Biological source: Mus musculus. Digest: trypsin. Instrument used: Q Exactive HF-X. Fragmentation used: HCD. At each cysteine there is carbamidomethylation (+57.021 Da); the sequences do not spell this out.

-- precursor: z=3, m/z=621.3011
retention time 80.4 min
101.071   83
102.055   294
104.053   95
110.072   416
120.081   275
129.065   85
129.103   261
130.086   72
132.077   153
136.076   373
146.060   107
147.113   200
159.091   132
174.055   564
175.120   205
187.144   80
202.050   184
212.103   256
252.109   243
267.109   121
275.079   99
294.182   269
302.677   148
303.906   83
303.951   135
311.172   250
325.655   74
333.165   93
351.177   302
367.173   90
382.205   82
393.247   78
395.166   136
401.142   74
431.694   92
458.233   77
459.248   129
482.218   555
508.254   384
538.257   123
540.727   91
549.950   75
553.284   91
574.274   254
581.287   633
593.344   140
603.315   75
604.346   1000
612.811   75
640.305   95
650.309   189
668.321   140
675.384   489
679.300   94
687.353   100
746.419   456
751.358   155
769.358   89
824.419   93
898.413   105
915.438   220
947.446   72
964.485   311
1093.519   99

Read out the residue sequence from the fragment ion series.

Neutral mass 1860.881 Da (precursor m/z 621.3011, 3+).

The y ions, taken from the C-terminus, build up from water plus a proton (19.018):
y1 147.113: +128.095 = K
y2 294.182: +147.069 = F
y3 393.247: +99.065 = V
y5 604.346: +211.099 = a gap, perhaps N + P
y6 675.384: +71.038 = A
y7 746.419: +71.035 = A
y(n) 964.485: +218.066 = a gap, perhaps A + M(+15.99), or M + S
y(n) 1093.519: +129.034 = E
Subtract the last y ion from the whole peptide (MH+): 768.37 = an unread stretch

Series: b; read from: N-terminus; start: a proton (1.007):
b2 252.109: +251.102 = a gap, perhaps H + N
b3 351.177: +99.068 = V
b4 482.218: +131.041 = M
b5 581.287: +99.069 = V
b6 668.321: +87.034 = S
b7 769.358: +101.037 = T
b8 898.413: +129.055 = E

Combined: (251.102 Da)VMVSTE(218.066 Da)AA(211.099 Da)VFK. These steps give only the mass of each gap.

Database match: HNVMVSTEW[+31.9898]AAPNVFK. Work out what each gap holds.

251.102 = HN (calculated 251.102)
218.066 = W[+31.9898] (calculated 218.069)
211.099 = PN (calculated 211.096)
Whole peptide: calculated 1860.883 Da, measured 1860.881.

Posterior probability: 0.90
Marked peaks: 147.11 y1; 294.18 y2; 393.25 y3; 604.35 y5; 302.68 y5(2+); 675.38 y6; 746.42 y7; 964.49 y8; 1093.52 y9; 252.11 b2; 351.18 b3; 482.22 b4; 581.29 b5; 668.32 b6; 769.36 b7; 898.41 b8; 129.10 y1-H2O; 130.09 y1-NH3; 538.26 y9-H2O(2+); 333.17 b3-H2O; 650.31 b6-H2O; 325.66 b6-H2O(2+); 751.36 b7-H2O; 212.10 int PN; 311.17 int PNV; 102.06 imm. E; 104.05 imm. M; 110.07 imm. H; 120.08 imm. F; 159.09 imm. W